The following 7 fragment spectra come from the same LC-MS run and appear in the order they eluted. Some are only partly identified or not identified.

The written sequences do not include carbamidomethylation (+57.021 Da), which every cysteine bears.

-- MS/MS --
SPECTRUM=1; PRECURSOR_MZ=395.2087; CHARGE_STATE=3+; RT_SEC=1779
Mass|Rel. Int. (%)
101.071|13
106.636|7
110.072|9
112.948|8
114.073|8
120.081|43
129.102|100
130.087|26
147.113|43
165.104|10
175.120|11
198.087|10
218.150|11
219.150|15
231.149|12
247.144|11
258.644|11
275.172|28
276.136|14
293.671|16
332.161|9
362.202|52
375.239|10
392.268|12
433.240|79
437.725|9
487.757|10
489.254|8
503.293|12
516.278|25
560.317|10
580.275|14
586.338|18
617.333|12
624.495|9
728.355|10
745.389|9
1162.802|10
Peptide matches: {"KVFQTM[+15.9949]ASGAK": "firm, 99%"}
What each peak is:
129.102	y1-H2O
433.240	y5
362.202	y4
120.081	immonium F
147.113	y1
275.172	y3
130.087	y1-NH3
516.278	y6-CH4SO
586.338	b5-H2O
293.671	b5-H2O²⁺
219.150	int VF-CO
580.275	y6
276.136	int FQ
101.071	immonium Q
503.293	b4
218.150	y2
247.144	int VF
375.239	b3
332.161	y7-H2O²⁺

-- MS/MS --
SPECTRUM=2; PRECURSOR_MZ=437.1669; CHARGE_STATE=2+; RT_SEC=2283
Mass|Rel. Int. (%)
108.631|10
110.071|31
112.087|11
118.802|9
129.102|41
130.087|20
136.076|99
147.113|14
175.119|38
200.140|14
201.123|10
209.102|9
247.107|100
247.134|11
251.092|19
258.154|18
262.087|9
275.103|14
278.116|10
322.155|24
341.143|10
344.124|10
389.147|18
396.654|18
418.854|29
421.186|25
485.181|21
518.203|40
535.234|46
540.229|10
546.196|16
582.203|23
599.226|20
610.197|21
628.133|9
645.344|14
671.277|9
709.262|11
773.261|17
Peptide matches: {"SDMSMM[+15.9949]R": "fair, 75%", "SDMSM[+15.9949]MR": "speculative, 15%"}
What each peak is (best match):
175.119	y1
322.155	y2
258.154	y2-CH4SO
112.087	immonium R-NH3
540.229	y4
671.277	y5

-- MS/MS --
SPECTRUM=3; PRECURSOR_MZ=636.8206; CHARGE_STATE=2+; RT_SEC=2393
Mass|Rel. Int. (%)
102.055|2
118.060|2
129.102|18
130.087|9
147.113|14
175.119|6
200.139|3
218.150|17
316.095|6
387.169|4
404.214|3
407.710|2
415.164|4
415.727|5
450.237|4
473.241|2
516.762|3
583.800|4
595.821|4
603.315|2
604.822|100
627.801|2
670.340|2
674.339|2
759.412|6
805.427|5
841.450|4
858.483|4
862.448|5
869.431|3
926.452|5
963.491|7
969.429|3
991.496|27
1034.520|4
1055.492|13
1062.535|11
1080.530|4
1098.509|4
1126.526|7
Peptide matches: {"[-17.0265]-QGM[+15.9949]VVRAQGEAK": "firm, 99%"}
What each peak is:
604.822	prec-CH4SO²⁺
991.496	b10-CH4SO
129.102	y1-H2O
218.150	y2
147.113	y1
1055.492	b10
1062.535	b11-CH4SO
130.087	y1-NH3
1126.526	b11
759.412	y7
316.095	b3
862.448	b9-CH4SO
805.427	b8-CH4SO
926.452	b9
450.237	b5-CH4SO
841.450	y8-NH3
858.483	y8
387.169	a4
415.164	b4
869.431	b8
404.214	y4
200.139	y2-H2O
603.315	y6
102.055	immonium E
670.340	b6

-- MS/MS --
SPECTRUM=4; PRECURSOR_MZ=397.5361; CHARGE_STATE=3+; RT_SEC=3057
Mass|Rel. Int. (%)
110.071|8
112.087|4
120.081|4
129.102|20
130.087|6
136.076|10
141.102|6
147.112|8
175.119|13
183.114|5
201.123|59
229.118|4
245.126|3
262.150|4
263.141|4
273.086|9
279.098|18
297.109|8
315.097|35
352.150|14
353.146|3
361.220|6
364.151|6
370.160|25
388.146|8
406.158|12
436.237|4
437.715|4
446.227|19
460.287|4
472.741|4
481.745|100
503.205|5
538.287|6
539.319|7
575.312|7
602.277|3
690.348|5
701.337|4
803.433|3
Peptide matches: {"DLACRDVVSR": "firm, 99%"}
What each peak is:
481.745	y8²⁺
201.123	a2
446.227	y7²⁺
175.119	y1
575.312	y5
361.220	y3
538.287	y9²⁺
503.205	int ACRD
262.150	y2
229.118	b2
472.741	y8-H2O²⁺
460.287	y4
112.087	immonium R-NH3
437.715	y7-NH3²⁺
245.126	y2-NH3

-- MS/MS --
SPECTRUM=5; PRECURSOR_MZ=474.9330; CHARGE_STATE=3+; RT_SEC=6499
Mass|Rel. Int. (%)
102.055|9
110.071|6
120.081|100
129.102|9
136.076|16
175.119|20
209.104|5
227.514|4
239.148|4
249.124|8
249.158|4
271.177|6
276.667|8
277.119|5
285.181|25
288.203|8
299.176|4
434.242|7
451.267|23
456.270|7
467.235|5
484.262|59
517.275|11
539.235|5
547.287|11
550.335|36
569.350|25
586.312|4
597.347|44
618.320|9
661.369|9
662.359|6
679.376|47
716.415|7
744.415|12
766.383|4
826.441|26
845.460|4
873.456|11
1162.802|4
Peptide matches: {"VRNNLFEVYLR": "firm, 99%"}
What each peak is:
120.081	b2-NH3²⁺
484.262	b4
679.376	y5
597.347	b5
550.335	y4
826.441	y6
569.350	a5
451.267	y3
175.119	y1
136.076	immonium Y
744.415	b6
873.456	b7
661.369	y5-H2O
102.055	immonium E
249.124	int FE-CO
288.203	y2
434.242	y3-NH3
716.415	a6
456.270	a4
662.359	y10²⁺
271.177	y2-NH3
277.119	int FE
467.235	b4-NH3
299.176	b5²⁺
239.148	b2-NH3
845.460	a7

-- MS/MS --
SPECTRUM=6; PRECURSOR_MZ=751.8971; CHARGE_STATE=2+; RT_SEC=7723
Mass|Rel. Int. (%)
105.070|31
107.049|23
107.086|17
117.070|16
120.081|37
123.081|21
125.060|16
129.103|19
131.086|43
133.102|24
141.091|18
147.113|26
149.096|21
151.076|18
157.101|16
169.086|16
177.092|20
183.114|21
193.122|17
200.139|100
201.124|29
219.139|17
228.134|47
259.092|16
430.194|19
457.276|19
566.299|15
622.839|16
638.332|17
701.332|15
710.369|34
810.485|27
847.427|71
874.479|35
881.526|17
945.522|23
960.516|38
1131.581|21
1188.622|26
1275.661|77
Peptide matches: {"NLSDLIHSSFLEK": "firm, 99%"}
What each peak is:
200.139	a2
1275.661	y11
847.427	y7
228.134	b2
960.516	y8
120.081	immonium F
710.369	y6
201.124	int LS
147.113	y1
1188.622	y10
183.114	int LS-H2O
129.103	y1-H2O
430.194	b4
638.332	y11²⁺

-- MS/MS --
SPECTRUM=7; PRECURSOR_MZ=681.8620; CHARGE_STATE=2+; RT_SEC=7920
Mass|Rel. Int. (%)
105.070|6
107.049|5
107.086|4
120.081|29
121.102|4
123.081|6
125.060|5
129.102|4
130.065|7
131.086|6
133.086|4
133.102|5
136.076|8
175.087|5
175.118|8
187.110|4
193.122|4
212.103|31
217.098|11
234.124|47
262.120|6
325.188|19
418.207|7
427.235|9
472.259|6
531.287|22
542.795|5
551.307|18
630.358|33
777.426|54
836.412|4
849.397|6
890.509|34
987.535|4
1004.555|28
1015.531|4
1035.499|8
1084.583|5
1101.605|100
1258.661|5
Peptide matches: {"NFPNLFVLNER": "firm, 99%"}
What each peak is:
1101.605	y9
777.426	y6
234.124	a2
890.509	y7
630.358	y5
212.103	int PN
120.081	immonium F
1004.555	y8
531.287	y4
325.188	int PNL
551.307	y9²⁺
175.118	y1
418.207	y3
262.120	b2
472.259	int FPNL
1084.583	y9-NH3
542.795	y9-NH3²⁺
987.535	y8-NH3

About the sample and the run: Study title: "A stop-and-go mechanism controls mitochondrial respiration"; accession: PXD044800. organism=Saccharomyces cerevisiae. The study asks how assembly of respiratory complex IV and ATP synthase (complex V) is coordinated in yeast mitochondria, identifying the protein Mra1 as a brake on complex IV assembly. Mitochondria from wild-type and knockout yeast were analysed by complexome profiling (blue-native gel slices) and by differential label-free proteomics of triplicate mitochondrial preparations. Experimental condition: material: mitochondria. Proteins were subjected to digestion with trypsin. Spectrometer: Orbitrap Exploris 480.